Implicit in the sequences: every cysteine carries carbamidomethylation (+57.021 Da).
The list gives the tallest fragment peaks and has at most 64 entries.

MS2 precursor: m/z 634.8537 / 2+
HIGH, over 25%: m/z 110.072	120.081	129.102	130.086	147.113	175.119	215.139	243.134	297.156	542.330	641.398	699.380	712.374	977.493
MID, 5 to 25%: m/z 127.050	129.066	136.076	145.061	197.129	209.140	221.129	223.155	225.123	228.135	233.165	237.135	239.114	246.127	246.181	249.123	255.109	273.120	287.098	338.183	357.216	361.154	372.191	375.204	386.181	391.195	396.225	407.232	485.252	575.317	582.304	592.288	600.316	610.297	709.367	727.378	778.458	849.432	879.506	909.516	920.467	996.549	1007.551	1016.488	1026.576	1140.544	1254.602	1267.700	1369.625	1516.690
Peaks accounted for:
- 110.072: immonium H
- 120.081: immonium F
- 129.102: y1-H2O
- 130.086: y1-NH3
- 147.113: y1
- 197.129: internal VP
- 209.140: internal HV-CO
- 215.139: a2
- 221.129: internal FT-CO
- 225.123: b2-H2O
- 228.135: internal QV
- 237.135: internal HV
- 239.114: internal TH
- 243.134: b2
- 246.181: y2
- 249.123: internal FT
- 297.156: internal PAQ
- 338.183: internal THV
- 357.216: y3-NH3
- 372.191: b3-H2O
- 386.181: internal FTH
- 396.225: internal VPAQ
- 485.252: internal FTHV
- 542.330: y5
- 610.297: b5-H2O
- 641.398: y6
- 699.380: a6
- 709.367: b6-H2O
- 727.378: b6
- 778.458: y7
- 879.506: y8
- 1026.576: y9
Candidates:
* ELFTHVPAQVK | 99%
PTMs: none
Elemental formula: C59H93N15O16
Error: +0.3 ppm
Backbone bonds with an ion: 7 of 10
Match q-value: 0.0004
Measured neutral mass: 1267.693 Da

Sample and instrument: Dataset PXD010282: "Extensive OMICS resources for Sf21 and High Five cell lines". Species in the dataset: Spodoptera frugiperda and Trichoplusia ni. Proteolytic enzyme: trypsin. The peak lists were processed by MaxQuant, which moves fragments of known charge to their 1+ m/z.